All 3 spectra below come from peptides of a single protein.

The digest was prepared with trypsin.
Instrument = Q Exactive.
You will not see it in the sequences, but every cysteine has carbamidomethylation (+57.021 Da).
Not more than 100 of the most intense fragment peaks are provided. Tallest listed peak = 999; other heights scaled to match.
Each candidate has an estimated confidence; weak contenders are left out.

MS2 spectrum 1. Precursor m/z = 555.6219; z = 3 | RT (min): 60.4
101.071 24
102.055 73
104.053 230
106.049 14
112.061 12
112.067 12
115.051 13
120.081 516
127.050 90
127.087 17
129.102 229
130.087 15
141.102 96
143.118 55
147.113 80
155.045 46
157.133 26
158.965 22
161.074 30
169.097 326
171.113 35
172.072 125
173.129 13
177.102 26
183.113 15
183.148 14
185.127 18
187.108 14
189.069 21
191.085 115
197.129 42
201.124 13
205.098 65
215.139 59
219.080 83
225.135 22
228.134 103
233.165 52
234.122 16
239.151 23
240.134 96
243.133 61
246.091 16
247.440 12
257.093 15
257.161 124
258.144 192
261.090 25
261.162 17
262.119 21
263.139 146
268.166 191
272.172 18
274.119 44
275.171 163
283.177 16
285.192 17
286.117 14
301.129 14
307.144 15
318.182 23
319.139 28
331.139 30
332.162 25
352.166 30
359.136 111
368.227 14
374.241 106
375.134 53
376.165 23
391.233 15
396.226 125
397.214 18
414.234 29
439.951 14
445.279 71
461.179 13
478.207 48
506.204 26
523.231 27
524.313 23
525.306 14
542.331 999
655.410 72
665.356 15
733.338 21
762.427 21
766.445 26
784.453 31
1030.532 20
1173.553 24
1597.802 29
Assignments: 147.113 = y1; 275.171 = y2; 374.241 = y3; 445.279 = y4; 542.331 = y5; 655.410 = y6; 784.453 = y7; 172.072 = b2; 319.139 = b3; 376.165 = b4; 523.231 = b5; 129.102 = y1-H2O; 130.087 = y1-NH3; 257.161 = y2-H2O; 258.144 = y2-NH3; 525.306 = y5-NH3; 766.445 = y7-H2O; 665.356 = y13-NH3++; 155.045 = b2-NH3; 301.129 = b3-H2O; 359.136 = b4-NH3; 506.204 = b5-NH3; 733.338 = b8-NH3; 115.051 = internal GG; 141.102 = internal PA-CO; 143.118 = internal IG-CO; 161.074 = internal GM-CO; 169.097 = internal PA; 171.113 = internal IG; 177.102 = internal FG-CO; 189.069 = internal GM; 205.098 = internal FG; 215.139 = internal EI-CO; 228.134 = internal VQ; 233.165 = internal FI-CO; 234.122 = internal NF-CO; 243.133 = internal EI; 246.091 = internal GGM; 261.090 = internal ME; 261.162 = internal FI; 262.119 = internal NF; 268.166 = internal PAV; 318.182 = internal GFI; 352.166 = internal FGF; 375.134 = internal GGME; 396.226 = internal PAVQ; 101.071 = imm Q; 102.055 = imm E; 104.053 = imm M; 120.081 = imm F
Suggested sequence: GNFGFIGGMEIPAVQK
Probability: 99%

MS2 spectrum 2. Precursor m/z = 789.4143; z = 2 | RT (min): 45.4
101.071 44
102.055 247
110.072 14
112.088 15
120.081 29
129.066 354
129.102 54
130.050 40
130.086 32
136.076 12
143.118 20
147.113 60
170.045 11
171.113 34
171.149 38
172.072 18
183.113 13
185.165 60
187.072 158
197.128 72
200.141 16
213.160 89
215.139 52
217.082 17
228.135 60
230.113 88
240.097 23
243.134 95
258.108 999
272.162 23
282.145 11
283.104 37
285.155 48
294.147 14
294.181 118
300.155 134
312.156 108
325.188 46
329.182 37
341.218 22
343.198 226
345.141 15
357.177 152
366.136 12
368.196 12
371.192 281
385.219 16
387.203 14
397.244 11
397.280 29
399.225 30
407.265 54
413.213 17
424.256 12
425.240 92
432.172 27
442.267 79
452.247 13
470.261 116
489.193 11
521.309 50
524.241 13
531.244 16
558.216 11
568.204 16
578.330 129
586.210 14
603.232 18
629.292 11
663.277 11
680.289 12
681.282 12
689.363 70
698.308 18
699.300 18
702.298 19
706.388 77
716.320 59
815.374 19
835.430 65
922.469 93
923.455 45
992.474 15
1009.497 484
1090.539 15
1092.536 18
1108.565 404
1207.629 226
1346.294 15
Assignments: 147.113 = y1; 294.181 = y2; 407.265 = y3; 521.309 = y4; 578.330 = y5; 706.388 = y6; 835.430 = y7; 922.469 = y8; 1009.497 = y9; 1108.565 = y10; 1207.629 = y11; 129.066 = b2; 258.108 = b3; 371.192 = b4; 470.261 = b5; 129.102 = y1-H2O; 130.086 = y1-NH3; 689.363 = y6-NH3; 992.474 = y9-NH3; 240.097 = b3-H2O; 452.247 = b5-H2O; 101.071 = a2; 230.113 = a3; 343.198 = a4; 442.267 = a5; 172.072 = internal GN; 185.165 = internal IV-CO; 187.072 = internal GE; 200.141 = internal NL-CO; 213.160 = internal IV; 215.139 = internal EI-CO; 217.082 = internal SE; 228.135 = internal NL; 243.134 = internal EI; 282.145 = internal GEI-H2O; 285.155 = internal GNL; 300.155 = internal GEI; 345.141 = internal SEQ; 399.225 = internal GEIV; 413.213 = internal QGNL; 432.172 = internal SSEQ; 102.055 = imm E; 120.081 = imm F
Suggested sequence: AGEIVVSSEQGNLFK
Probability: 99%

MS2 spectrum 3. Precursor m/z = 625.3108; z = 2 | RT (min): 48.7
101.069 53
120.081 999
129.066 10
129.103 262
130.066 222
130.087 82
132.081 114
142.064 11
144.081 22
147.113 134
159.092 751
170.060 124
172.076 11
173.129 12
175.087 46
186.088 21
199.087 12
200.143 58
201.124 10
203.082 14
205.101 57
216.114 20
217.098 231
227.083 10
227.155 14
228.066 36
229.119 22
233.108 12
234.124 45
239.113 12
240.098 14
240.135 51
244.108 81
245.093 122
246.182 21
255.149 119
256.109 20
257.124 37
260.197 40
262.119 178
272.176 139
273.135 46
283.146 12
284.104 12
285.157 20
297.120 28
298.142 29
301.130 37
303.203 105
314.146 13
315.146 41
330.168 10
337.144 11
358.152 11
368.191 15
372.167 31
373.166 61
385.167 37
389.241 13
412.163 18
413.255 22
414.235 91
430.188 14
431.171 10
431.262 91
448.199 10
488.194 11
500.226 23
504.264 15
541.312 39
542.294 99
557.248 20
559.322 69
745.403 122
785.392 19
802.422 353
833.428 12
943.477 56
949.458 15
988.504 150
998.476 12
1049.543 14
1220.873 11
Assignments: 147.113 = y1; 246.182 = y2; 303.203 = y3; 431.262 = y4; 559.322 = y5; 745.403 = y6; 802.422 = y7; 988.504 = y8; 262.119 = b2; 448.199 = b3; 129.103 = y1-H2O; 130.087 = y1-NH3; 414.235 = y4-NH3; 542.294 = y5-NH3; 785.392 = y7-NH3; 244.108 = b2-H2O; 245.093 = b2-NH3; 430.188 = b3-H2O; 431.171 = b3-NH3; 488.194 = b4-NH3; 234.124 = a2; 186.088 = internal QG; 257.124 = internal QQ; 273.135 = internal NW-CO; 285.157 = internal QGV; 301.130 = internal NW; 314.146 = internal QQG; 315.146 = internal WQ; 358.152 = internal NWG; 372.167 = internal GWQ; 500.226 = internal GWQQ; 120.081 = imm F; 159.092 = imm W
Suggested sequence: FNWGWQQGVK
Probability: 99%

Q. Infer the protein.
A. Membrane lipoprotein TmpC (TPE_1411, S6A3W3, Treponema pedis).

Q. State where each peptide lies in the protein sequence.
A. GNFGFIGGMEIPAVQK (162-177), FNWGWQQGVK (178-187), AGEIVVSSEQGNLFK (343-357).

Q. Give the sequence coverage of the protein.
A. 11% coverage, from 41 of 357 residues.